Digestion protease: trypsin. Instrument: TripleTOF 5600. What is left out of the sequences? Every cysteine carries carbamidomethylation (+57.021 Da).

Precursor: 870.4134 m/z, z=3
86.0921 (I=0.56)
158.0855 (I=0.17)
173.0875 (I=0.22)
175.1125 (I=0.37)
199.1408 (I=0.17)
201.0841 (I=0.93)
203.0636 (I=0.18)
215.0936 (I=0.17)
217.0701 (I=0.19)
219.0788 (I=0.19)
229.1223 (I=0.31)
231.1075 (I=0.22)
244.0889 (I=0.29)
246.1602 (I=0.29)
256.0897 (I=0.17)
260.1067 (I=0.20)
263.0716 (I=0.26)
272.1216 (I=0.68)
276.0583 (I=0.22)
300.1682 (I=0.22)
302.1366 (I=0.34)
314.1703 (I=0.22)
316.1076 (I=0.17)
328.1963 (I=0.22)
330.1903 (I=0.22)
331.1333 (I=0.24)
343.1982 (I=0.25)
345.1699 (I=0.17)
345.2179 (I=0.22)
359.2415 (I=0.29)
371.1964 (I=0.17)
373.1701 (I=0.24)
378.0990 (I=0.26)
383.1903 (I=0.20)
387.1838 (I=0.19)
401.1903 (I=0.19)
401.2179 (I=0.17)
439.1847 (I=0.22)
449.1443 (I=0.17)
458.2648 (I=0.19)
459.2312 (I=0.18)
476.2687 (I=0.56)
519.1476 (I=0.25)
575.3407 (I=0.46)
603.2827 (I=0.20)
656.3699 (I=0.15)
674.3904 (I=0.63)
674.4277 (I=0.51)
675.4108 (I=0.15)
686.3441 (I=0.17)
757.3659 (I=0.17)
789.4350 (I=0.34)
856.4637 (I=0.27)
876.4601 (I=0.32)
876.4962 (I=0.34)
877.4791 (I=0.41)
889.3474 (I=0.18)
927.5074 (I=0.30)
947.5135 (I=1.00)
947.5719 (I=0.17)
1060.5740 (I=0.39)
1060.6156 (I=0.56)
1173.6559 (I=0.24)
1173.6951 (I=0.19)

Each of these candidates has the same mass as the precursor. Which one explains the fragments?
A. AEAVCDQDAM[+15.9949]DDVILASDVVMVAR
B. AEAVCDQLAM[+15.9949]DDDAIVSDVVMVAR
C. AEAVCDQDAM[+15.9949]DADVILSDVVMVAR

Answer: A, AEAVCDQDAM[+15.9949]DDVILASDVVMVAR. Counting the matched b and y ions gives 14 for A, 10 for B and 11 for C.

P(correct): 99%
Assignments: 201.0841 b_2, 246.1602 y_2, 272.1216 b_3, 302.1366 internal-SDV, 314.1703 internal-DVV, 328.1963 y_3-NH3, 343.1982 a_4, 345.2179 y_3, 371.1964 b_4, 373.1701 internal-ASDV, 378.0990 internal-M[+15.9949]DD, 459.2312 y_4-NH3, 476.2687 y_4, 575.3407 y_5, 674.3904 y_6, 789.4350 y_7, 876.4601 y_8, 889.3474 b_8, 947.5135 y_9, 1060.5740 y_10, 1173.6559 y_11